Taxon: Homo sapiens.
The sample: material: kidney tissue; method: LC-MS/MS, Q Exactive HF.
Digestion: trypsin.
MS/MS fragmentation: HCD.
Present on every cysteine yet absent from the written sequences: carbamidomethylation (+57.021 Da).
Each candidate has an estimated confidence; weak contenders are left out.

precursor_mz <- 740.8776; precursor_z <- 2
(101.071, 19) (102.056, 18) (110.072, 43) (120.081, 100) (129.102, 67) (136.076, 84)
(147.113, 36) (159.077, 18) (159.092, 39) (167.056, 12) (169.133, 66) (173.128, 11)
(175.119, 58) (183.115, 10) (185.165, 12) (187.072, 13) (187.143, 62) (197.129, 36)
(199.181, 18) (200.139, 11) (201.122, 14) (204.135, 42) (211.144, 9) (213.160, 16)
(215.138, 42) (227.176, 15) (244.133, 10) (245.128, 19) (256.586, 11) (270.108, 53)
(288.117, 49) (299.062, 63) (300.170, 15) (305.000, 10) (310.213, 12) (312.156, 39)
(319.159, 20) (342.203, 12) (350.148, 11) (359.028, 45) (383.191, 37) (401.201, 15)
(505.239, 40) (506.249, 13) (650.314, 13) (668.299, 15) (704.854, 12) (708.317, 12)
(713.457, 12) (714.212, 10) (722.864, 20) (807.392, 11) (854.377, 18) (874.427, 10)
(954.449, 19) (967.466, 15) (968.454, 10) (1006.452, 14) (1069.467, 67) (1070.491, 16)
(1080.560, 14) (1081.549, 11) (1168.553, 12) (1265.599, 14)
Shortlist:
1. DATLLLWYWN(deam)GK (0.99)
Modifications: deamidation on N10
Molecular formula: C72H101N15O19
Mass error: +0.6 ppm
Bonds covered: 10 of 11
Protein match: Lipopolysaccharide-responsive and beige-like anchor protein (LRBA, P50851)
Precursor neutral mass: 1479.741 Da
Order not fixed by the main ion series: D1-A2
Ions assigned:
- 147.113: y1+
- 204.135: y2+
- 319.159: y3+
- 505.239: y4+
- 668.299: y5+
- 854.377: y6+
- 967.466: y7+
- 1080.560: y8+
- 187.072: b2+
- 288.117: b3+
- 401.201: b4+
- 129.102: y1-H2O+
- 270.108: b3-H2O+
- 383.191: b4-H2O+
- 159.077: a2+
- 136.076: imm(Y)
- 159.092: imm(W)